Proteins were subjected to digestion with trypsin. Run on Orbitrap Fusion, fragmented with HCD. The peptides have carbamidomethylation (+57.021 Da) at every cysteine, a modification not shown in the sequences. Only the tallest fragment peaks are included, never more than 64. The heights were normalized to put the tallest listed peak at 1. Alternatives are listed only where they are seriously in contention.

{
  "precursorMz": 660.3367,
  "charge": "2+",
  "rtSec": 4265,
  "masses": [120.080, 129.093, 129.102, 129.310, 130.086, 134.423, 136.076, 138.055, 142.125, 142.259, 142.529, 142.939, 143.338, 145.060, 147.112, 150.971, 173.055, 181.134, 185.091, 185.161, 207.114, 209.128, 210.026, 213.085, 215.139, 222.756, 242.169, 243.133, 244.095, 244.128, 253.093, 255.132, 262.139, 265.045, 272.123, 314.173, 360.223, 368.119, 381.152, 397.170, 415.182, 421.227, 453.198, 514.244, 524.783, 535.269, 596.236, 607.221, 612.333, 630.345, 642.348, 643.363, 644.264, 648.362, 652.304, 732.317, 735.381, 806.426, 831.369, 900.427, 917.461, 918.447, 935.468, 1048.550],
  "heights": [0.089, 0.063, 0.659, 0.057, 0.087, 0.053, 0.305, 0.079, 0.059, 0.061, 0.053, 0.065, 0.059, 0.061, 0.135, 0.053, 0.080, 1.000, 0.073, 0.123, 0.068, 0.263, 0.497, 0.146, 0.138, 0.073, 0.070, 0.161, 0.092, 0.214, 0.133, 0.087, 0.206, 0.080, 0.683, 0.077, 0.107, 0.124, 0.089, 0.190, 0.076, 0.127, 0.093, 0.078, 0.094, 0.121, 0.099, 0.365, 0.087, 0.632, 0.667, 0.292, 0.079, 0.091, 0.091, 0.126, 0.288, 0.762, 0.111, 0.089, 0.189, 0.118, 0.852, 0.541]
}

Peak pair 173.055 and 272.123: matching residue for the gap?
Gap: 99.068 | Match: valine (V) | Residue mass: 99.068

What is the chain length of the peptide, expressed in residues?
Its length is 12 residues.

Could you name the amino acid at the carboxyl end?
Lysine, K.

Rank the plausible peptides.
DGVIEASINHEK[Label:13C(6)15N(2)] (99%)

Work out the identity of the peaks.
145.060: a2
173.055: b2
244.128: a3
272.123: b3
381.152: NHE internal
421.227: y3
514.244: b5
524.783: y9++
535.269: y4
630.345: y5-H2O
648.362: y5
735.381: y6
806.426: y7
917.461: y8-H2O
918.447: y8-NH3
935.468: y8
1048.550: y9

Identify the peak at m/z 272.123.
m/z: 272.123 | Ion: b3 | Description: the first 3 residues (DGV), charge 1+

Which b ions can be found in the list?
b2, b3 and b5.

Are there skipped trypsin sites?
No.